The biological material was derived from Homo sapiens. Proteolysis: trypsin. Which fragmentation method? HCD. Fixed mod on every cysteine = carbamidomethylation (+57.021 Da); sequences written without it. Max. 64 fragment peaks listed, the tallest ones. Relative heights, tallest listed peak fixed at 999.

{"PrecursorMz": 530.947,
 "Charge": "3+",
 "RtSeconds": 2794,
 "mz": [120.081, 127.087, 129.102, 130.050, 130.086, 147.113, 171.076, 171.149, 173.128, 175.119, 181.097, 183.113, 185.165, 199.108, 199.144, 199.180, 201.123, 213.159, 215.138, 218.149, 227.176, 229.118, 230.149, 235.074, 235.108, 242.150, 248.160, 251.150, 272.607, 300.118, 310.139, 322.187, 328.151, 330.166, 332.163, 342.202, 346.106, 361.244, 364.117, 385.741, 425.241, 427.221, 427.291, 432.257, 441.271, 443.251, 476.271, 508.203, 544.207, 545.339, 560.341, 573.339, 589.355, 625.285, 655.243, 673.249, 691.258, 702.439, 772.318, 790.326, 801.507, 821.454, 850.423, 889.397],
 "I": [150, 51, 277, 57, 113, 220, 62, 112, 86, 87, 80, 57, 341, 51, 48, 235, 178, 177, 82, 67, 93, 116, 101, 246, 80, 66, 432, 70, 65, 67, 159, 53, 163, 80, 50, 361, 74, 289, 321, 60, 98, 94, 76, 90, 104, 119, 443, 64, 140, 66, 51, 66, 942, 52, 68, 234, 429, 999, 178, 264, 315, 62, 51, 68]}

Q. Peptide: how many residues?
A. 14 residues.

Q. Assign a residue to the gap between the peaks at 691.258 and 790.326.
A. The spacing of 99.068 matches valine (V), whose residue mass is 99.068.

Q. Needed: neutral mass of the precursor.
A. In daltons, 1589.819, from (m/z − 1.00728) × 3.

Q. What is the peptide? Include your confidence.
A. M[+15.9949]SEPTEVVILDITK (99%)

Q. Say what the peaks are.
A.
- y1-H2O, 129.102
- y1-NH3, 130.086
- y1, 147.113
- b2-CH4SO, 171.076
- internal-VV-CO, 171.149
- internal-PT-H2O, 181.097
- internal-VI-CO, 185.165
- internal-PT, 199.108
- internal-VV, 199.144
- internal-IL-CO, 199.180
- internal-EV-CO, 201.123
- internal-VI, 213.159
- internal-IT, 215.138
- internal-IL, 227.176
- internal-EV, 229.118
- y2-H2O, 230.149
- b2, 235.074
- y2, 248.160
- b3-CH4SO, 300.118
- internal-EPT-H2O, 310.139
- internal-EPT, 328.151
- internal-TEV, 330.166
- internal-ILD, 342.202
- b3-H2O, 346.106
- y3, 361.244
- b3, 364.117
- internal-PTEV, 427.221
- internal-EVVI, 441.271
- internal-LDIT, 443.251
- y4, 476.271
- b5-H2O, 544.207
- y5, 589.355
- b6-H2O, 673.249
- b6, 691.258
- y6, 702.439
- b7-H2O, 772.318
- b7, 790.326
- y7, 801.507
- b8, 889.397

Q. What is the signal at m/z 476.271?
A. The signal at m/z 476.271 corresponds to y4, namely the last 4 residues (DITK), charge 1+.